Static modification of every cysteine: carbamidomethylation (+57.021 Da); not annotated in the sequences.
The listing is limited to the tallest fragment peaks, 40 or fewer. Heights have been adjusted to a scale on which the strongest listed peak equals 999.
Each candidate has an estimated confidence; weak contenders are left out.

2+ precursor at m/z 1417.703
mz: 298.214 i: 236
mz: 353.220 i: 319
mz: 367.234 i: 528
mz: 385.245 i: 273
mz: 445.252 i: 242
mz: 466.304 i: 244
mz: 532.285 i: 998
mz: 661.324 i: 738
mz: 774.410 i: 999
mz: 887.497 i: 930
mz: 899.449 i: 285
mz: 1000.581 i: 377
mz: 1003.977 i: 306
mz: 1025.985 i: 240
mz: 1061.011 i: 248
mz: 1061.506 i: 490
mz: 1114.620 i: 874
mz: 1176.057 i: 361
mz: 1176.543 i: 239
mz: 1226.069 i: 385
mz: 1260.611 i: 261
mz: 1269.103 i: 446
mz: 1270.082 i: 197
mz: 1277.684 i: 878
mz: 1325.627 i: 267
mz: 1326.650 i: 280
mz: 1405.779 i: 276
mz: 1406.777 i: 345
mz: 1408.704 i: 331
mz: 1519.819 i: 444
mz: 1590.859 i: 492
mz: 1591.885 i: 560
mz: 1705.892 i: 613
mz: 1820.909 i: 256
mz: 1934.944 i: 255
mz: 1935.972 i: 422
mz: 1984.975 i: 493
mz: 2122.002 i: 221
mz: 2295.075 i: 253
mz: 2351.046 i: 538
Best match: ALLSVGGDADN(+0.98)DDANKYNLLLESAQAR
Estimated confidence: secure, 98%
Formula: C119H192N34O46; Intensity explained: 75%; Cleavages seen: 20 of 26; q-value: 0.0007; Observed mass: 2833.391 Da; Residues whose order the peaks leave open: A1-L2, G6-D8, A24-R27
Assigned peaks: 774.410: y7 | 532.285: y5 | 887.497: y8 | 1277.684: y11 | 1114.620: y10 | 661.324: y6 | 1705.892: y15 | 2351.046: y22 | 367.234: b4-H2O | 1590.859: y14 | 1061.506: y19++ | 1269.103: y24++ | 1519.819: y13 | 1000.581: y9 | 1176.057: y22++ | 1406.777: y12 13C | 1408.704: precursor-H2O++ | 899.449: b10 | 1405.779: y12 | 385.245: b4 | 1325.627: y25++ | 1820.909: y16 | 466.304: b5-H2O | 445.252: y4 | 1025.985: y18++ | 298.214: b3 | 2122.002: y19

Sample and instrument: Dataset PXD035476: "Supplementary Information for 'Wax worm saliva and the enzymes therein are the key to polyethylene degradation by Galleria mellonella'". The sample was obtained from Galleria mellonella. The digesting enzyme was trypsin. Instrument | Q Exactive HF.